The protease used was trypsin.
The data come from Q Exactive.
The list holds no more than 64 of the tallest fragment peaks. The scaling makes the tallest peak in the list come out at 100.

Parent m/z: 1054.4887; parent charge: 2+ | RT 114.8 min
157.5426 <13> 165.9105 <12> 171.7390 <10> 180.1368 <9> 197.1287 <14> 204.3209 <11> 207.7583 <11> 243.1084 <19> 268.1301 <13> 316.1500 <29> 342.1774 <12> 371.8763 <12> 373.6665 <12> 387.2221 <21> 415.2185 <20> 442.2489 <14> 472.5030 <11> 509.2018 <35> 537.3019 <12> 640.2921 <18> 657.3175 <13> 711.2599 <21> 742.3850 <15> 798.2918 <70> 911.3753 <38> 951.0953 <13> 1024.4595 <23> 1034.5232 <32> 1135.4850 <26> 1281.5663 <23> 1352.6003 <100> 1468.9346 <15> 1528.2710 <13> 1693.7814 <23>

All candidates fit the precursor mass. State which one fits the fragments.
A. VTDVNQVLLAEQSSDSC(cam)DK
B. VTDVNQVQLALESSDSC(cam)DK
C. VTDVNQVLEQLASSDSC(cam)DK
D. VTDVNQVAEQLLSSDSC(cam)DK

D; VTDVNQVAEQLLSSDSC(cam)DK. How many b and y ions match? 8 for A, 8 for B, 8 for C and 11 for D.

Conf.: 90%
Peak identities:
243.1084 int. NQ
316.1500 b3
342.1774 int. VNQ
387.2221 a4
415.2185 b4
509.2018 y4
640.2921 b6-NH3
657.3175 b6
711.2599 y6
798.2918 y7
911.3753 y8
1024.4595 y9
1135.4850 y10-NH3
1281.5663 y11
1352.6003 y12
1693.7814 y15